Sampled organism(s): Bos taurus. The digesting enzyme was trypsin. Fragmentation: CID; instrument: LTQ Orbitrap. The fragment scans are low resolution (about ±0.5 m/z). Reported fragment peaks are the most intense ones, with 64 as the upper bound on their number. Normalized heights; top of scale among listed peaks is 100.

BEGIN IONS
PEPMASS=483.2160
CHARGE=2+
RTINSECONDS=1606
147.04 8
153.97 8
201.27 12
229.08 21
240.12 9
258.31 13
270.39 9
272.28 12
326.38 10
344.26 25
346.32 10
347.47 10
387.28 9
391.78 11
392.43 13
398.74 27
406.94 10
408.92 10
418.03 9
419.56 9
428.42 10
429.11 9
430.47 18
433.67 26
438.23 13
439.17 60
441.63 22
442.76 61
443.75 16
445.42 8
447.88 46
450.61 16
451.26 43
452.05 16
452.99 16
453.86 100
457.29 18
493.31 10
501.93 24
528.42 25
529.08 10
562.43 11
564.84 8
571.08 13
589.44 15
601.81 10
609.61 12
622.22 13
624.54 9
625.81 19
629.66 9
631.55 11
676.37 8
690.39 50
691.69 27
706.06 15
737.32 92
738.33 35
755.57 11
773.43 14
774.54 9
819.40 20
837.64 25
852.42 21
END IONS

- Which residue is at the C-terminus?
  The residue is lysine (K).

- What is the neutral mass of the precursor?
  With 1.00728 as the proton mass, (m/z − 1.00728) × 2 = 964.417 Da.

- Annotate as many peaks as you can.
  147.04 y1+ +K, 346.32 y3+ +AQ, 493.31 y4+ +M(ox), 622.22 y5+ +E, 737.32 y6+ +D, 852.42 y7+ +D, 229.08 b2+ +LD, 344.26 b3+ +D, 819.40 b7+, 201.27 a2+, 738.33 y6+ isotope

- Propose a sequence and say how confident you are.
  LDDEM(ox)AQK
Posterior probability: 99%

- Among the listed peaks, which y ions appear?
  y1, y3, y4, y5, y6 and y7.

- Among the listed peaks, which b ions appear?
  b2, b3 and b7.

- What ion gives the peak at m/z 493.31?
  The signal at m/z 493.31 is annotated y4+: the last 4 residues (MAQK), charge 1+.

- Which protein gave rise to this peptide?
  Myosin-11 (MYH11, A0A3Q1LWN6), residues 1106 to 1113.